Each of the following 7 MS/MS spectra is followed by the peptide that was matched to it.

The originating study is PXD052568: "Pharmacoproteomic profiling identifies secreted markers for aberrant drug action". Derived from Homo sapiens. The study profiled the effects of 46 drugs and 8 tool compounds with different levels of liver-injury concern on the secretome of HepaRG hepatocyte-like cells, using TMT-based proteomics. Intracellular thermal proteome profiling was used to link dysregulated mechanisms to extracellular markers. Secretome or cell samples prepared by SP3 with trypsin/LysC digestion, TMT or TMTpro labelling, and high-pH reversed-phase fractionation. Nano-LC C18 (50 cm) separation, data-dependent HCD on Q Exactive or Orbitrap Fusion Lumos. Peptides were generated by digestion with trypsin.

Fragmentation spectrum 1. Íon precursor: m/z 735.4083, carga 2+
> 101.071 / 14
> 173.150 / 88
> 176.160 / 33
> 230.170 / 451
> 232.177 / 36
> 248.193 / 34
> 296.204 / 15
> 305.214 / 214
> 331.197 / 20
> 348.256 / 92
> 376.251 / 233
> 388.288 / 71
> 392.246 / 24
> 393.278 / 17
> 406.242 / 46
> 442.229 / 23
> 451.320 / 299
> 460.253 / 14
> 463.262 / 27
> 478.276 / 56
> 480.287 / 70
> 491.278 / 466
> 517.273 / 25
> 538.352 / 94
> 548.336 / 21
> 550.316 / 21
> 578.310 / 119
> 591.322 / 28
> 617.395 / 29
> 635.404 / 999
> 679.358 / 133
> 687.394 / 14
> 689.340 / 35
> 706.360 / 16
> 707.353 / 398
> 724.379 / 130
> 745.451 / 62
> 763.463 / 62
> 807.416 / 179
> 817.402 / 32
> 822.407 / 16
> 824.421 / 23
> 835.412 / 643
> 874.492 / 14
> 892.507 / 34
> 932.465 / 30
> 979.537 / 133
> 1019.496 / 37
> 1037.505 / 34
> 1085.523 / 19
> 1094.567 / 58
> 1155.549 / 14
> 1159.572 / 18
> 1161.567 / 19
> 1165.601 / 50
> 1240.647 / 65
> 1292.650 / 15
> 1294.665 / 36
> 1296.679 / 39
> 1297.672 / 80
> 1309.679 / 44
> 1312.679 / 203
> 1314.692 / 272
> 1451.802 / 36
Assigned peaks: {"y(3)": 635.404, "b(5)": 835.412, "b(2)": 491.278, "b(4)": 707.353, "y(1)": 451.320, "b(1)": 376.251, "cleaved tag": 305.214, "a(5)": 807.416, "a(4)": 679.358, "y(6)": 979.537, "b(3)": 578.310, "y(2)": 538.352, "a(1)": 348.256, "y(4)-H2O": 745.451, "y(4)": 763.463, "y(7)": 1094.567, "b(7)": 1019.496, "b(4)-H2O": 689.340, "y(5)": 892.507, "b(5)-H2O": 817.402, "b(6)": 932.465, "y(3)-H2O": 617.395, "a(3)": 550.316, "y(5)-H2O": 874.492, "imm. Q": 101.071}
Proposed peptide: [TMTpro]-ADSEQPSK[TMTpro] (confidence 0.99)
Elemental formula: C50[13C]14H106N12[15N]4O22

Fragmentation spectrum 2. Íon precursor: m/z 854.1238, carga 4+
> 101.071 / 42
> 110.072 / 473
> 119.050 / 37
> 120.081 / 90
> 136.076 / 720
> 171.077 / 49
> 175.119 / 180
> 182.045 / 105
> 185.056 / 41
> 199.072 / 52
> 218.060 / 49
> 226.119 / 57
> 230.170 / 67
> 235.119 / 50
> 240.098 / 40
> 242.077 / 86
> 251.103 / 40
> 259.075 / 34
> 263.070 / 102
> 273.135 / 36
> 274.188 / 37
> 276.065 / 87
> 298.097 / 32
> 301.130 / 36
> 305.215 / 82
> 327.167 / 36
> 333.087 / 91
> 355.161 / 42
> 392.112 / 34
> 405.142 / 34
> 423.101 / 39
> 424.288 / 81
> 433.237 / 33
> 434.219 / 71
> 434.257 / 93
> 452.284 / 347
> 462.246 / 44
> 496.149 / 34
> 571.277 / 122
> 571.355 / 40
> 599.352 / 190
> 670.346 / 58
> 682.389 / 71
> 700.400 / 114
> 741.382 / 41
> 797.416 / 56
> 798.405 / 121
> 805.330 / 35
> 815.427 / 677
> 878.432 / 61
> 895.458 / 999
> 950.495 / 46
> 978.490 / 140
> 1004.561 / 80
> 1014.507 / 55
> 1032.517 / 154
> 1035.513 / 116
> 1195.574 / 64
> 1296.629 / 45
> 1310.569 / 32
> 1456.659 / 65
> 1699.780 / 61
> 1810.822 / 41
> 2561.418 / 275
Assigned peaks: {"y(8)": 895.458, "imm. Y": 136.076, "b(4)": 815.427, "imm. H": 110.072, "b(1)": 452.284, "b(2)": 599.352, "y(1)": 175.119, "y(9)": 1032.517, "b(5)": 978.490, "y(4)": 571.277, "y(7)": 798.405, "b(6)": 1035.513, "b(3)": 700.400, "internal-DM[Oxidation]": 263.070, "internal-GC[Carbamidomethyl]D": 333.087, "imm. F": 120.081, "internal-C[Carbamidomethyl]D": 276.065, "cleaved tag": 305.215, "a(1)": 424.288, "b(3)-H2O": 682.389, "y(3)": 434.219, "y(12)": 1456.659, "y(10)": 1195.574, "y(8)-NH3": 878.432, "y(15)": 1699.780, "y(5)": 670.346, "internal-PGA": 226.119, "b(4)-H2O": 797.416, "internal-HP": 235.119, "internal-GC[Carbamidomethyl]": 218.060, "a(5)": 950.495, "y(11)": 1296.629, "internal-PGAVH": 462.246, "imm. Q": 101.071, "y(6)": 741.382, "y(16)-NH3": 1810.822, "a(2)": 571.355, "internal-C[Carbamidomethyl]DM[Oxidation]": 423.101, "y(2)": 274.188, "internal-YH": 301.130, "y(5)-NH3++": 327.167, "internal-YH-CO": 273.135, "internal-DYGC[Carbamidomethyl]": 496.149, "internal-DM[Oxidation]E": 392.112, "internal-M[Oxidation]EQ": 405.142, "internal-HC[Carbamidomethyl]": 298.097, "b(8)": 1310.569}
Proposed peptide: [TMTpro]-FFTDYGC[Carbamidomethyl]DM[Oxidation]EQGSVC[Carbamidomethyl]TYHPGAVHC[Carbamidomethyl]VR (confidence 0.99)
Elemental formula: C140[13C]7H214N38[15N]2O46S4

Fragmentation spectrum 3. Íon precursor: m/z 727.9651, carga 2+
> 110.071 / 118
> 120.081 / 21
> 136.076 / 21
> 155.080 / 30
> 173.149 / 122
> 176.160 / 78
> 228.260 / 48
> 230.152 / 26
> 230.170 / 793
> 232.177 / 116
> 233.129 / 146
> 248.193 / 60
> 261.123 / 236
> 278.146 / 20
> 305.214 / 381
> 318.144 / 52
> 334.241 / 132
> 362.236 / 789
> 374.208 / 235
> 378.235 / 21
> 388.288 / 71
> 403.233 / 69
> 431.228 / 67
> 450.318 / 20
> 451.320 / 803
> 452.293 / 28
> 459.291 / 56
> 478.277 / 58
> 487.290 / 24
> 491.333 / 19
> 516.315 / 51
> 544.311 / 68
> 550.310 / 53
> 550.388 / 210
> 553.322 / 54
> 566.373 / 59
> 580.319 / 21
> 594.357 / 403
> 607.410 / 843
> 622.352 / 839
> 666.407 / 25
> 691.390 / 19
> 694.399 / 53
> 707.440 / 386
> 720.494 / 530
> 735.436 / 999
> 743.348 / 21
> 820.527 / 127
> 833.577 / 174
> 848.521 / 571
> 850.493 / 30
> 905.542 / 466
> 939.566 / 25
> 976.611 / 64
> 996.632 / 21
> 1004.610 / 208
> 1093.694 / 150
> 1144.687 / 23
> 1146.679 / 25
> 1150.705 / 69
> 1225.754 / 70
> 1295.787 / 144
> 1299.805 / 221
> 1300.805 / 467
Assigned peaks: {"b(4)": 735.436, "y(3)": 607.410, "b(3)": 622.352, "y(1)": 451.320, "b(1)": 362.236, "b(5)": 848.521, "y(4)": 720.494, "b(6)": 905.542, "a(3)": 594.357, "a(4)": 707.440, "cleaved tag": 305.214, "internal-PY": 261.123, "internal-PYL": 374.208, "y(2)": 550.388, "b(7)": 1004.610, "y(5)": 833.577, "y(7)": 1093.694, "internal-PY-CO": 233.129, "a(1)": 334.241, "a(5)": 820.527, "internal-PYLLG": 544.311, "a(7)": 976.611, "b(2)": 459.291, "internal-PYLL": 487.290, "imm. Y": 136.076}
Proposed peptide: [TMTpro]-GPYLLGVK[TMTpro] (confidence 0.99)
Elemental formula: C57[13C]14H117N11[15N]4O16

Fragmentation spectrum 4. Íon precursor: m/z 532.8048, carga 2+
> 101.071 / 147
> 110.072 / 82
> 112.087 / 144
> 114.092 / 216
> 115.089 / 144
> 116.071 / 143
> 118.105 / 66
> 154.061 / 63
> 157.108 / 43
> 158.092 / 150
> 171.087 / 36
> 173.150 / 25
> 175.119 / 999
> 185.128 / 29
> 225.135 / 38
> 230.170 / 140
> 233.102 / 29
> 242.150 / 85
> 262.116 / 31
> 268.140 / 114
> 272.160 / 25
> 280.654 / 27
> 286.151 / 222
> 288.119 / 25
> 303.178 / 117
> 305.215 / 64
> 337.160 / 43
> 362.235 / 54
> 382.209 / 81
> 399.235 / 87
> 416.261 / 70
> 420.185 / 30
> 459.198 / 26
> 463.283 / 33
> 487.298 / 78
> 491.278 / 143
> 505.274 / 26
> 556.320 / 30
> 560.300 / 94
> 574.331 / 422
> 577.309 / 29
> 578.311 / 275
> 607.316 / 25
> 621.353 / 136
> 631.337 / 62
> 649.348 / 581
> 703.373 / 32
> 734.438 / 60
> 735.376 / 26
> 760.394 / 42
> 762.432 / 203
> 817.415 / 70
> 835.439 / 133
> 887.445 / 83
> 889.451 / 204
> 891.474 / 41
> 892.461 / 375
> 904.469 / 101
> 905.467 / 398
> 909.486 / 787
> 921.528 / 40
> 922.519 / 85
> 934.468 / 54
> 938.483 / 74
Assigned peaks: {"y(1)": 175.119, "b(4)": 649.348, "y(5)": 574.331, "b(3)": 578.311, "y(2)-NH3": 286.151, "b(5)": 762.432, "y(1)-NH3": 158.092, "imm. Q": 101.071, "imm. R-NH3": 112.087, "b(2)": 491.278, "a(4)": 621.353, "y(2)": 303.178, "b(3)-H2O": 560.300, "y(3)-NH3": 399.235, "internal-LQ": 242.150, "y(4)": 487.298, "y(3)": 416.261, "cleaved tag": 305.215, "b(4)-H2O": 631.337, "a(5)": 734.438, "b(1)": 362.235, "y(1)-H2O": 157.108, "a(2)": 463.283, "y(6)": 703.373, "y(5)-H2O": 556.320, "internal-AL": 185.128, "internal-ESA": 288.119, "internal-SAL": 272.160}
Proposed peptide: [TMTpro]-GESALQR (confidence 0.99)
Elemental formula: C38[13C]7H78N12[15N]2O15

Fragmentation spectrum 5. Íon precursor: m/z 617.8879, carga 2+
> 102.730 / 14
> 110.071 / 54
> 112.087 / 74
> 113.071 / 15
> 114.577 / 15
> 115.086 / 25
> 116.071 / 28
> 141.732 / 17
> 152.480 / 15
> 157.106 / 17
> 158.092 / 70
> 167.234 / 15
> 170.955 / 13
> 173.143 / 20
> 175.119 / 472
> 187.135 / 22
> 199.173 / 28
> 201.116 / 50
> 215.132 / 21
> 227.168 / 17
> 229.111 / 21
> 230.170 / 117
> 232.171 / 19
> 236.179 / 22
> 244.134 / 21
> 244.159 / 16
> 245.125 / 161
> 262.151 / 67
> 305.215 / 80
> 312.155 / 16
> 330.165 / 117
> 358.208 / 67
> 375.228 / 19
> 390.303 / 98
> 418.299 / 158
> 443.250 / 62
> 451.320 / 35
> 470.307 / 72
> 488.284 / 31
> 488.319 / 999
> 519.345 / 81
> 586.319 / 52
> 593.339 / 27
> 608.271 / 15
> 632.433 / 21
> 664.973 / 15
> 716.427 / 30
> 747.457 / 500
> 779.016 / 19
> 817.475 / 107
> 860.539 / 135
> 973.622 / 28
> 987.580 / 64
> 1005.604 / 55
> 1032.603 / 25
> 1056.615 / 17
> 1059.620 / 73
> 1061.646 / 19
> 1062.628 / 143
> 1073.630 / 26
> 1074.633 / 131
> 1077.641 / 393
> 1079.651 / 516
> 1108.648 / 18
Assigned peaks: {"y(4)": 488.319, "b(4)": 747.457, "y(1)": 175.119, "y(2)-NH3": 245.125, "b(1)": 418.299, "b(5)": 860.539, "internal-TLD": 330.165, "y(7)": 817.475, "a(1)": 390.303, "b(2)": 519.345, "cleaved tag": 305.215, "imm. R-NH3": 112.087, "y(4)-H2O": 470.307, "y(1)-NH3": 158.092, "y(3)-NH3": 358.208, "y(2)": 262.151, "internal-TLDL": 443.250, "y(5)-NH3": 586.319, "y(6)": 716.427, "b(6)": 973.622, "b(3)": 632.433, "internal-TLD-H2O": 312.155}
Proposed peptide: [TMTpro]-ITLDLLSR (confidence 0.99)
Elemental formula: C49[13C]7H100N12[15N]2O16

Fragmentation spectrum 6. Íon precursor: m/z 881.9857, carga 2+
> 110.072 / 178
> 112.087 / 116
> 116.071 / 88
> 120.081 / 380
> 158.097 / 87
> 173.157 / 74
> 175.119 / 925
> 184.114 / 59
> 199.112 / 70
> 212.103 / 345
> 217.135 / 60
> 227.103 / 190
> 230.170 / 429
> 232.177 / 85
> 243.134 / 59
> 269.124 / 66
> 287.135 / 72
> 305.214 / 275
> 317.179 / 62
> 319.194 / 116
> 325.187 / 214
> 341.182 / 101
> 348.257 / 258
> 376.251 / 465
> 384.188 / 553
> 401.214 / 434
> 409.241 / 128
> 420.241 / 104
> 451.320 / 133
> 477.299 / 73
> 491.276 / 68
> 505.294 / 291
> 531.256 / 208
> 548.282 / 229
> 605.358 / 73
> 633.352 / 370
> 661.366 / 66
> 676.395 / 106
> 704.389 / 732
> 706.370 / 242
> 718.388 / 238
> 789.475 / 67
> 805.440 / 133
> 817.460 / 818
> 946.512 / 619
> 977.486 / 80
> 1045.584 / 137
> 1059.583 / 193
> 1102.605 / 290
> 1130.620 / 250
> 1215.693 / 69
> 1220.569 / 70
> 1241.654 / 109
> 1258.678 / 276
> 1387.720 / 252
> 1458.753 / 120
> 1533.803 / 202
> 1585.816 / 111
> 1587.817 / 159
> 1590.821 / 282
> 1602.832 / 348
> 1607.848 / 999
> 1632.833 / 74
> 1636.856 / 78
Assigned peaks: {"y(1)": 175.119, "b(4)": 704.389, "b(6)": 946.512, "y(3)-NH3": 384.188, "b(1)": 376.251, "y(3)": 401.214, "imm. F": 120.081, "b(3)": 633.352, "b(2)": 505.294, "b(8)": 1102.605, "y(11)": 1258.678, "cleaved tag": 305.214, "a(1)": 348.257, "y(12)": 1387.720, "y(10)": 1130.620, "y(6)": 718.388, "y(4)": 548.282, "y(4)-NH3": 531.256, "y(9)": 1059.583, "internal-PE": 227.103, "b(7)": 1045.584, "imm. R-NH3": 112.087, "y(11)-NH3": 1241.654, "a(4)": 676.395, "a(3)": 605.358, "a(2)": 477.299, "y(2)-NH3": 287.135, "b(9)": 1215.693, "y(5)": 661.366, "internal-IE": 243.134}
Proposed peptide: [TMTpro]-AEQAIEVGIFPER (confidence 0.99)
Elemental formula: C73[13C]7H128N18[15N]2O24

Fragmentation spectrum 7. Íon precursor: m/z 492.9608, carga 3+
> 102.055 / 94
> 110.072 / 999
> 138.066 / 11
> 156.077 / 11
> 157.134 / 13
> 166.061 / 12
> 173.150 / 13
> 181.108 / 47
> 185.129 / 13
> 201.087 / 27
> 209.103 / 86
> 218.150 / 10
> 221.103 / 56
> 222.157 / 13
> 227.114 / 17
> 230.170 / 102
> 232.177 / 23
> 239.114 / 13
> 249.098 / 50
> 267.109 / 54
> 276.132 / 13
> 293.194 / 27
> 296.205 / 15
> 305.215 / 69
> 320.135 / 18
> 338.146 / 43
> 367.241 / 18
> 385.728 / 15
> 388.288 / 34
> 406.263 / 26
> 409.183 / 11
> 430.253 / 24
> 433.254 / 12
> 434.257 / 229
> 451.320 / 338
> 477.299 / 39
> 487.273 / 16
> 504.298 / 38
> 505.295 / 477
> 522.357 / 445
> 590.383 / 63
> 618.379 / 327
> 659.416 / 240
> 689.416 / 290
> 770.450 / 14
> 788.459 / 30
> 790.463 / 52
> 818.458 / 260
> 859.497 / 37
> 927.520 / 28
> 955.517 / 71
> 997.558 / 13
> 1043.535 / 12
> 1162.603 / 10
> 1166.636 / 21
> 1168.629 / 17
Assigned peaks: {"imm. H": 110.072, "b(2)": 505.295, "y(2)": 522.357, "y(1)": 451.320, "b(3)": 618.379, "b(4)": 689.416, "b(5)": 818.458, "y(3)": 659.416, "b(1)": 434.257, "imm. E": 102.055, "internal-HA": 209.103, "b(6)": 955.517, "cleaved tag": 305.215, "a(3)": 590.383, "internal-EH": 267.109, "a(5)": 790.463, "internal-EH-H2O": 249.098, "internal-HA-CO": 181.108, "internal-AEH": 338.146, "a(2)": 477.299, "y(5)": 859.497, "y(4)": 788.459, "a(6)": 927.520, "internal-AE": 201.087, "a(1)": 406.263, "y(5)++": 430.253, "internal-AEH-H2O": 320.135, "y(4)-H2O++": 385.728, "y(4)-H2O": 770.450, "internal-EH-CO": 239.114, "internal-AI": 185.129, "internal-AI-CO": 157.134, "internal-AEHA": 409.183}
Proposed peptide: [TMTpro]-EAIAEHAK[TMTpro] (confidence 0.99)
Elemental formula: C53[13C]14H111N13[15N]4O19